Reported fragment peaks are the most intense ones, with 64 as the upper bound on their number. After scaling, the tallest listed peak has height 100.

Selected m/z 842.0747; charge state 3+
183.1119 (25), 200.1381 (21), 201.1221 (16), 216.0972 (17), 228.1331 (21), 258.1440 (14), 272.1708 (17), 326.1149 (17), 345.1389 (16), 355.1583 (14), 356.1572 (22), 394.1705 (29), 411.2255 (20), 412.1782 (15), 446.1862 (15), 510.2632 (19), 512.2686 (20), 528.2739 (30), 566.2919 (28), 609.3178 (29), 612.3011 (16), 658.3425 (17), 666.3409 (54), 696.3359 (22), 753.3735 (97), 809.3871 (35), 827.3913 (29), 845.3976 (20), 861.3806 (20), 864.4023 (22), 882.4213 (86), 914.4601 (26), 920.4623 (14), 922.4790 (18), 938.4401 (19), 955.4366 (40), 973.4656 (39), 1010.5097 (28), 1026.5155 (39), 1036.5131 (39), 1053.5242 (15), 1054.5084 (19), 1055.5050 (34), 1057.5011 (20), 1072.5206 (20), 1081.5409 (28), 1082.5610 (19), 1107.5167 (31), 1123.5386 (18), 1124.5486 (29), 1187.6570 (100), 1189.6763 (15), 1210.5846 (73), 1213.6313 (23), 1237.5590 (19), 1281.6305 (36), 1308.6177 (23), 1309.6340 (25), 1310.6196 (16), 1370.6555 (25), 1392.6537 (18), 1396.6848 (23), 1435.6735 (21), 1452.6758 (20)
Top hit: no peptide assigned
Neutral mass: 2523.202 Da

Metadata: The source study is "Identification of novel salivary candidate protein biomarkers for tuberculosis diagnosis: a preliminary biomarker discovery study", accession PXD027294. Sample origin: Homo sapiens. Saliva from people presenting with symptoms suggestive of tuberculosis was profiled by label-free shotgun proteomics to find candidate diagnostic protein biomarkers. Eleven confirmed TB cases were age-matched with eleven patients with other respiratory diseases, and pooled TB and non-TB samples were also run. Sample conditions: material: saliva. Proteolysis: trypsin. Instrument = Q Exactive; fragmentation = HCD.